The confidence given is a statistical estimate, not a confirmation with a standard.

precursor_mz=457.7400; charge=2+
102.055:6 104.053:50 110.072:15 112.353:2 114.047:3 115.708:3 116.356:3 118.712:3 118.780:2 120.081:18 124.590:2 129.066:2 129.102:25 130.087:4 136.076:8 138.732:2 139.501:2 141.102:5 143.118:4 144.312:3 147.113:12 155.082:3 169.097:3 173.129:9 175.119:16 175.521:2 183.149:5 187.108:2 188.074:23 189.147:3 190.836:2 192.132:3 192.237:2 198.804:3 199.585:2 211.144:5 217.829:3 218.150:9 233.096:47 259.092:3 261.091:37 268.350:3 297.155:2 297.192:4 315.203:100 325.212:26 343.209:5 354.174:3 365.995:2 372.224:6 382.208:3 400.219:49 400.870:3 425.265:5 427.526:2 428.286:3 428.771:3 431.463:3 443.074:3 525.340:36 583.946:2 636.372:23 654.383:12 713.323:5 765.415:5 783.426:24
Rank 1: MEEPLPAK
Confidence: 0.99
Molecular formula: C40H67N9O13S | Error: +8.2 ppm | Explained intensity: 61% | Cleavages seen: 7 of 7 | From protein: Titin (TTN, Q8WZ42) | Position in protein: 10555-10562 | Taxon: Homo sapiens | Stretches of unproven order: none
Marked peaks:
* 102.055 = immonium E
* 104.053 = immonium M
* 129.102 = y1-H2O
* 130.087 = y1-NH3
* 141.102 = PA-CO internal
* 147.113 = y1
* 169.097 = PA internal
* 183.149 = PL-CO internal
* 211.144 = PL internal
* 218.150 = y2
* 233.096 = a2
* 259.092 = EE internal
* 261.091 = b2
* 297.192 = y3-H2O
* 315.203 = y3
* 428.286 = y4
* 525.340 = y5
* 636.372 = y6-H2O
* 654.383 = y6
* 765.415 = y7-H2O
* 783.426 = y7

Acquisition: Species sampled: Homo sapiens. The sample: strain: HEK293; material: cells; fraction: 06. Protease used: trypsin. How were the ions fragmented? By HCD.